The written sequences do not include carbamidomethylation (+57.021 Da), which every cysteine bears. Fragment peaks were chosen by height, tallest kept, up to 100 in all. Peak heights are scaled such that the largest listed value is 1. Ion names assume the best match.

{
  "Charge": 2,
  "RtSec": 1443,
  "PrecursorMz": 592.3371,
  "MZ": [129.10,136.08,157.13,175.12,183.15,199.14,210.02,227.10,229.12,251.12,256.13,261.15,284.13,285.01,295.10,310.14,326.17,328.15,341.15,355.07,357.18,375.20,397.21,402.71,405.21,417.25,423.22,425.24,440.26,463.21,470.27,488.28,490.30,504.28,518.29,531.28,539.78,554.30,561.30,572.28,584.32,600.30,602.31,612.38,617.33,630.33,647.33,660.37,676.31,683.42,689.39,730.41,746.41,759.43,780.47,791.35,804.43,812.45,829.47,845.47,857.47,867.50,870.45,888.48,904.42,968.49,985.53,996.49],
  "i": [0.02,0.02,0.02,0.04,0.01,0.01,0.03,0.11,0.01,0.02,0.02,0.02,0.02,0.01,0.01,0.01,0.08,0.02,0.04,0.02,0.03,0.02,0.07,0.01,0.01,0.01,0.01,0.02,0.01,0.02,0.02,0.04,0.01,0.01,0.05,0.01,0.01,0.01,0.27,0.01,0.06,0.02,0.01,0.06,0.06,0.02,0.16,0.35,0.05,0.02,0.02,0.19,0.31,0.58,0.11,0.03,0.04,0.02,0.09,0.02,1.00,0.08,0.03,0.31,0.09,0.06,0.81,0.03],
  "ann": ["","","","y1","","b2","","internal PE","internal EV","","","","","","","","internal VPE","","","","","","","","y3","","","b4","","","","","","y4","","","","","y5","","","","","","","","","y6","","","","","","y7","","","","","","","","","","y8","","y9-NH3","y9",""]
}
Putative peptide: VVPEVVGVTER
Confidence: 0.99
Monoisotopic mass: 1182.6608 Da
Precursor error: -1.0 ppm
Share of listed intensity explained: 46%
Bonds covered: 8 of 10
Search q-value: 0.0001
Likely interfering peptide: TPEPIETLER, 2+, precursor 592.81. Ions: b3 328.15, y3 417.25, y4 518.29, y5 647.33, y7 857.47

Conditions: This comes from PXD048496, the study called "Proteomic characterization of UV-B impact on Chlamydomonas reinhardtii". The sample analysed here came from Chlamydomonas reinhardtii. Digestion: trypsin. The mass spectrometer used for acquisition was Q Exactive HF.